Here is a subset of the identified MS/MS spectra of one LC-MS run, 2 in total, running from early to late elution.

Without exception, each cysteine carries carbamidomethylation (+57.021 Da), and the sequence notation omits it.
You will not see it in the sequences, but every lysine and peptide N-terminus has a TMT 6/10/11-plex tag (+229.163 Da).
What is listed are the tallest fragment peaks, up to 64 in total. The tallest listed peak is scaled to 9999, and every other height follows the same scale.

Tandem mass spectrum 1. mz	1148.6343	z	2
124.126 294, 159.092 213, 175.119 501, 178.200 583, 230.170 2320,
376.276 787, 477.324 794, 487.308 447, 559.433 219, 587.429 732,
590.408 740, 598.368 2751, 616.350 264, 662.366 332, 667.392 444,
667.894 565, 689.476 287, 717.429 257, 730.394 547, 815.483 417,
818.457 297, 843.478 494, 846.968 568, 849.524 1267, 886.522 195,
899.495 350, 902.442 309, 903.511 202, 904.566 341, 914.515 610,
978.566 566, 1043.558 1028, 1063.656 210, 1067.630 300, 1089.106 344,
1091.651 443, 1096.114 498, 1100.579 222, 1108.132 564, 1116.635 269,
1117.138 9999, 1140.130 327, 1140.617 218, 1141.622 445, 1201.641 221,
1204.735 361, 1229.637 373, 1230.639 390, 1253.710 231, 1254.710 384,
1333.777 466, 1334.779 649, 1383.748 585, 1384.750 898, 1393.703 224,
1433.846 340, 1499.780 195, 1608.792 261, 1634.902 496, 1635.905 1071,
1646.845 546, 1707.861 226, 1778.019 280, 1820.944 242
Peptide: KFDEILEVSDGIM(+15.99)VAR [0.90]
PTMs: oxidation on M13 | Molecular formula: C96[13C]8H172N22[15N]2O31S | Explained intensity: 35% | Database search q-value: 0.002 | Measured neutral mass: 2295.254 Da
Fragment assignments:
y1	175.119
cleaved tag	230.170
a1	559.433
b1	587.429
y6-CH4SO	598.368
y6	662.366
b3	849.524
y9-CH4SO	899.495
b4	978.566
a5	1063.656
b5	1091.651
parent-CH4SO^2	1116.635
parent-NH3^2	1140.130
y11-CH4SO	1141.622
b6	1204.735
y12-CH4SO	1254.710
b7	1333.777
b7 isotope	1334.779
y13-CH4SO	1383.748
y13-CH4SO isotope	1384.750
b10	1634.902

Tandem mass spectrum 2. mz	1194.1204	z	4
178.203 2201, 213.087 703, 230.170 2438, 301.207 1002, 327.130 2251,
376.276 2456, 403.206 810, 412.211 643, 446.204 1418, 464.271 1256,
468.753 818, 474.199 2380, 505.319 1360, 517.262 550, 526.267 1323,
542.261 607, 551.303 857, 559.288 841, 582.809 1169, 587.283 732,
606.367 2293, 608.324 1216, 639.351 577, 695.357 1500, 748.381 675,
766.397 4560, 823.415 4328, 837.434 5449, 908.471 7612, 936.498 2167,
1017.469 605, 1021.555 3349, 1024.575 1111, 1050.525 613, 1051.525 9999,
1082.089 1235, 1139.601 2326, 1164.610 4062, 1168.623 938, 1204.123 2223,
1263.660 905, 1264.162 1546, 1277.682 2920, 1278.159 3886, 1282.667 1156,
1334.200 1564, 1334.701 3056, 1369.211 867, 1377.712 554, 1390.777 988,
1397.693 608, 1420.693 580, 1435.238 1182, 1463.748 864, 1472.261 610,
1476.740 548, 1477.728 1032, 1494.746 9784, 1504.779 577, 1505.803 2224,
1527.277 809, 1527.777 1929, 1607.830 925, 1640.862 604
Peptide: AYSGSQIDILIDQGKDDEFLSNGQLLPDNFIAACTEK [0.99]
PTMs: only the fixed ones | Molecular formula: C202[13C]12H337N48[15N]3O69S | Explained intensity: 79% | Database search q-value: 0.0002 | Measured neutral mass: 4772.452 Da
Fragment assignments:
internal-PD	213.087
cleaved tag	230.170
b1	301.207
internal-PDN	327.130
y1	376.276
b2	464.271
internal-PDNF	474.199
y2	505.319
b3	551.303
internal-PDNFI	587.283
y3	606.367
b4	608.324
b5	695.357
y4-H2O	748.381
y4	766.397
b6	823.415
y5	837.434
y6	908.471
b7	936.498
y7	1021.555
b15^2	1024.575
b8	1051.525
b16^2	1082.089
b17^2	1139.601
b9	1164.610
y8	1168.623
b18^2	1204.123
y9	1282.667
b20^2	1334.200
b20^2 isotope	1334.701
b21-NH3^2	1369.211
b21^2	1377.712
b11	1390.777
y10	1397.693
y11-H2O	1476.740
y11-NH3	1477.728
y11	1494.746
b12	1505.803
b24^2	1527.277
b24^2 isotope	1527.777
y12	1607.830

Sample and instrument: The sample analysed here came from Mus musculus. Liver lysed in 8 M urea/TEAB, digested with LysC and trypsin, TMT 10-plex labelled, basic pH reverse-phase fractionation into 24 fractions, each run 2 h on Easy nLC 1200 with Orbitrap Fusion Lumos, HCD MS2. The sample: run type: fraction series; material: liver; genotype: Hlcs floxed; time: 24 h fasted; tmt mix: eGFP-injected control and iCre-injected Hlcs liver knockout; fraction: 5. The digesting enzyme was trypsin. Spectra from Orbitrap Fusion Lumos, fragmentation method HCD.